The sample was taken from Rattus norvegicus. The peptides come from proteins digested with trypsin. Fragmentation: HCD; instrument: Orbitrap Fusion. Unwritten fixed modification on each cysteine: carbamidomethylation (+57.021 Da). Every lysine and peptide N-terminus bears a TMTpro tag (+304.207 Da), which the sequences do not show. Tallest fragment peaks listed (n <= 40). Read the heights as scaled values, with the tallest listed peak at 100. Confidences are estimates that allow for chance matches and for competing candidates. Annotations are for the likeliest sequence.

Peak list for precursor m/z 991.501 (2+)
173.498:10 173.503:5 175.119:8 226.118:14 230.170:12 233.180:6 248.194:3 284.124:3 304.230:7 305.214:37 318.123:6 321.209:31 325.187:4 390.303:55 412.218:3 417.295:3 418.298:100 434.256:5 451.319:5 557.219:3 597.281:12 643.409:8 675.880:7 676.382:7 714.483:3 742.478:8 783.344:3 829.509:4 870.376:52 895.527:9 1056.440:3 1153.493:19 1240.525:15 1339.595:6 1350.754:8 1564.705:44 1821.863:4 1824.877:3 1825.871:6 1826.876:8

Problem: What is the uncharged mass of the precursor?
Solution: The calculation (m/z − 1.00728) × 2 returns 1980.987 Da.

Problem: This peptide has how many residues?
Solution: 15 amino acid residues.

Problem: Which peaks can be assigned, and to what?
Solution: 175.119 is y1 +R, 597.281 is y4 +YVC, 783.344 is y6 +GE, 870.376 is y7 +S, 1056.440 is y9 +AD, 1153.493 is y10 +P, 1240.525 is y11 +S, 1339.595 is y12 +V, 1564.705 is y14 +PQ, 418.298 is b1 +L, 643.409 is b3 +PQ, 742.478 is b4 +V, 829.509 is b5 +S, 318.123 is y2-NH3, 390.303 is a1, 714.483 is a4, 226.118 is int. PQ, 284.124 is int. PAD, 325.187 is int. PQV, 412.218 is int. PQVS, 557.219 is int. PADSGE, 305.214 is tag ion

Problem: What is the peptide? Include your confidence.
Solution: LPQVSPADSGEYVCR
Assignment confidence: high, 99%

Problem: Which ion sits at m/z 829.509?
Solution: The signal at m/z 829.509 is annotated b5: the first 5 residues (LPQVS), charge 1+.

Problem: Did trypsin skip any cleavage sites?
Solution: Count: 0.

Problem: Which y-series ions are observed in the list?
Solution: y1, y4, y6, y7, y9, y10, y11, y12 and y14.